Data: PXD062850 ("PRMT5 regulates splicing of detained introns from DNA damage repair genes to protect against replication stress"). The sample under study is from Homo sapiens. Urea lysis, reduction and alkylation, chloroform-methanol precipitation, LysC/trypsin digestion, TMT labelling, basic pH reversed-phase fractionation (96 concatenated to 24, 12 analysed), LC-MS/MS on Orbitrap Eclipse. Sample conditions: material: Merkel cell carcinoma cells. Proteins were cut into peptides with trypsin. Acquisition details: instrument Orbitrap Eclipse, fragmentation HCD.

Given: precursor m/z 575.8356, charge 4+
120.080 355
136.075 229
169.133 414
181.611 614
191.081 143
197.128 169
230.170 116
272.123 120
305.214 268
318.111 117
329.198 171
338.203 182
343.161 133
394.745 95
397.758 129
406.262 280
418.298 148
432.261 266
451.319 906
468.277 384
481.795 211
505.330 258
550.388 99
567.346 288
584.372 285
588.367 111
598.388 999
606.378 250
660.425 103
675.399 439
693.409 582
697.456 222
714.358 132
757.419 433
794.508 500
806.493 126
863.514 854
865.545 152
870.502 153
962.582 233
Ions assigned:
| m/z | ion |
|---|---|
| 451.319 | y1 |
| 598.388 | y2 |
| 697.456 | y3 |
| 794.508 | y4 |
| 397.758 | y4²⁺ |
| 865.545 | y5 |
| 406.262 | b1 |
| 505.330 | b2 |
| 606.378 | b3 |
| 693.409 | b4 |
| 806.493 | b5 |
| 863.514 | b6 |
| 962.582 | b7 |
| 588.367 | b3-H2O |
| 675.399 | b4-H2O |
| 169.133 | internal PV-CO |
| 197.128 | internal PV |
| 272.123 | internal DGV |
| 318.111 | internal MAD |
| 343.161 | internal ADGV |
| 120.080 | imm(F) |
| 305.214 | tag ion |
Sequence: [TMTpro]-TVTSLGVMADGVAPVFK[TMTpro]
Confidence in the match: secure
Modifications: a TMTpro tag on the N-terminus and a TMTpro tag on K17; Chemical formula: C92[13C]14H176N20[15N]4O29S; Explained intensity: 65%; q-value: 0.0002; Protein match: WW domain-binding protein 4 (WBP4, O75554); Residues: 341-357; Taxon: Homo sapiens; Observed mass: 2299.313 Da; Residues whose order the peaks leave open: M8-V12